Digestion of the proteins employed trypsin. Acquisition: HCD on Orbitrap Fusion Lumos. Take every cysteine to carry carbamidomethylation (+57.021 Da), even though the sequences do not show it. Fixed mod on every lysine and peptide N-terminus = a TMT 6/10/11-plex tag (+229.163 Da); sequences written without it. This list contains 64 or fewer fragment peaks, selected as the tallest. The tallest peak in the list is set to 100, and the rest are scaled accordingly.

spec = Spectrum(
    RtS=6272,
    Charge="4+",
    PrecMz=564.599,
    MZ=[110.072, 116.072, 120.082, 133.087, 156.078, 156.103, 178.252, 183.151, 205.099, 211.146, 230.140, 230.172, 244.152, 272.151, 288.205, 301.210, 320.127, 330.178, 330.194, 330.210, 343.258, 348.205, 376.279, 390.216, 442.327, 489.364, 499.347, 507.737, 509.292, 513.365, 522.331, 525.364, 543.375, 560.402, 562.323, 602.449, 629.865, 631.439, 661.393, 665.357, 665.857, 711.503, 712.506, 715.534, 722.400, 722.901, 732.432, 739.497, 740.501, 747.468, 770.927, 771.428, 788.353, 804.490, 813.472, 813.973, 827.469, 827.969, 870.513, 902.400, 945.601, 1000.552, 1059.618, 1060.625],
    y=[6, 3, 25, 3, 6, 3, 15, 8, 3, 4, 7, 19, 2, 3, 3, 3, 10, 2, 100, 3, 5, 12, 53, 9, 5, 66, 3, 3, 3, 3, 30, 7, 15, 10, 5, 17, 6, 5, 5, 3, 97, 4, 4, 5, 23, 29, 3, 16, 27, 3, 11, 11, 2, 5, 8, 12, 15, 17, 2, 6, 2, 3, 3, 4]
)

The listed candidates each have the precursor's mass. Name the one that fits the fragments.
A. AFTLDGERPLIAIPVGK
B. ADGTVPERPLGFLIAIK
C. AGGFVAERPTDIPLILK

Answer: C, AGGFVAERPTDIPLILK. Matches among the b and y ions: 3 for A, 4 for B and 13 for C.

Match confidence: 99%
Peaks accounted for: b(11)++ at 665.86 | y(2) at 489.36 | y(1) at 376.28 | b(12)++ isotope at 722.90 | F immonium at 120.08 | b(12)++ at 722.40 | cleaved tag at 230.17 | b(14)++ isotope at 827.97 | y(3) at 602.45 | b(14)++ at 827.47 | b(13)++ isotope at 771.43 | b(13)++ at 770.93 | int. IP-CO at 183.15 | b(4) at 562.32 | y(4) at 715.53 | b(5) at 661.39 | int. IP at 211.15 | b(8)-NH3 at 1000.55 | b(8)++ at 509.29 | b(6) at 732.43 | int. GF at 205.10 | b(1) at 301.21